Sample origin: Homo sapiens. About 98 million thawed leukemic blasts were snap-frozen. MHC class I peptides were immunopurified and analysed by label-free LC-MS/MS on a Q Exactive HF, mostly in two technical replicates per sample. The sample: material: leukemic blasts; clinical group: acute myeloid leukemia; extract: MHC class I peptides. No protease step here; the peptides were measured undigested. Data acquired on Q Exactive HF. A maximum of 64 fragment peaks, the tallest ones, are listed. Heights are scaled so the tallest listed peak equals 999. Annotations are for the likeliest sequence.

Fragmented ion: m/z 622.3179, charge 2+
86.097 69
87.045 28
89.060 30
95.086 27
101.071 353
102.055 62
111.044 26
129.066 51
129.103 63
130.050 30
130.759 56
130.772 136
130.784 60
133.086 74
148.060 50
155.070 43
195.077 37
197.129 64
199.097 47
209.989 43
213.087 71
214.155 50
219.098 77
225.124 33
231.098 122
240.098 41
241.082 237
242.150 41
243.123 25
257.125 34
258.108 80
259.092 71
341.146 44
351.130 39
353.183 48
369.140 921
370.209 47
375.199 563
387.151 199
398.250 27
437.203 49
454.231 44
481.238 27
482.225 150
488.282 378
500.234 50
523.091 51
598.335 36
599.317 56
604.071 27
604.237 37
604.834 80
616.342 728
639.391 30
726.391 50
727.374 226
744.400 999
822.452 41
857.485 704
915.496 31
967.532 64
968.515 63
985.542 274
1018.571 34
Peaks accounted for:
- 744.400: y6
- 369.140: b3-18
- 616.342: y5
- 857.485: y7
- 375.199: y3
- 488.282: y4
- 101.071: Imm-Q
- 985.542: y8
- 241.082: b2-18
- 727.374: y6-17
- 387.151: b3
- 482.225: b4-18
- 231.098: a2
- 258.108: int. EQ
- 219.098: y2
- 259.092: b2
- 86.097: Imm-L/I
- 967.532: y8-18
- 968.515: y8-17
- 102.055: a1
- 599.317: y5-17
- 148.060: y1
- 726.391: y6-18
- 214.155: int. QL-28
- 500.234: b4
- 370.209: int. QLQ
- 240.098: int. EQ-18
- 242.150: int. QL
- 598.335: y5-18
- 257.125: int. QQ
- 130.050: y1-18
- 398.250: int. QIR
Proposed peptides:
* EEQLQQIRAE, 99%
Modifications: none; Elemental formula: C51H86N16O20; Precursor mass error: +0.7 ppm; Share of listed intensity explained: 82%; Protein match: Keratin, type I cytoskeletal 10 (KRT10, P13645); Species: Homo sapiens; Neutral mass: 1242.621 Da